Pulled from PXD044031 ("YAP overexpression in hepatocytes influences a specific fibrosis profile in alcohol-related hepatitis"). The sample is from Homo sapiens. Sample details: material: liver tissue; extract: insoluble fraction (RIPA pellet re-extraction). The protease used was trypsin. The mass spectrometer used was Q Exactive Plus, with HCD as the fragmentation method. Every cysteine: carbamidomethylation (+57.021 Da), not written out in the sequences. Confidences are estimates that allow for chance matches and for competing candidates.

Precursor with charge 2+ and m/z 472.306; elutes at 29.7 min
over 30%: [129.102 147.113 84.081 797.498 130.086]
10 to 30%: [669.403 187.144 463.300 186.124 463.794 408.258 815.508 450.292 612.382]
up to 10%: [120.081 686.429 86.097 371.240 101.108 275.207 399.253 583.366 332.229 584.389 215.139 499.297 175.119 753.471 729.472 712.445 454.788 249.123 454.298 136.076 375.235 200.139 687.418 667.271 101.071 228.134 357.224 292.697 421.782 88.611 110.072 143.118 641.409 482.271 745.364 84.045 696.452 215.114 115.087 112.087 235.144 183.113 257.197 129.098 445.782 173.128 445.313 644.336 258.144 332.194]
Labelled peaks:
* 147.113 = y(1)
* 275.207 = y(2)
* 332.229 = y(3)
* 445.313 = y(4)
* 729.472 = y(6)
* 421.782 = y(7)²⁺
* 215.139 = b(2)
* 371.240 = b(3)
* 499.297 = b(4)
* 612.382 = b(5)
* 669.403 = b(6)
* 797.498 = b(7)
* 399.253 = b(7)²⁺
* 129.102 = y(1)-H2O
* 130.086 = y(1)-NH3
* 257.197 = y(2)-H2O
* 712.445 = y(6)-NH3
* 482.271 = b(4)-NH3
* 187.144 = a(2)
* 584.389 = a(5)
* 641.409 = a(6)
* 463.300 = precursor-H2O²⁺
* 463.794 = precursor-NH3²⁺
* 186.124 = internal-GK
* 84.045 = imm. Q-NH3
* 84.081 = imm. K-NH3
* 86.097 = imm. L/I
* 101.071 = imm. Q
* 101.108 = imm. K
* 112.087 = imm. R-NH3
Leading candidate: TLRQLGKK (0.99)
PTMs: none | Calculated mass: 942.5974 Da | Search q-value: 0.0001 | Protein: Carbamoyl-phosphate synthase [ammonia], mitochondrial (CPS1, P31327) | Residues: 1002-1009 | Taxon: Homo sapiens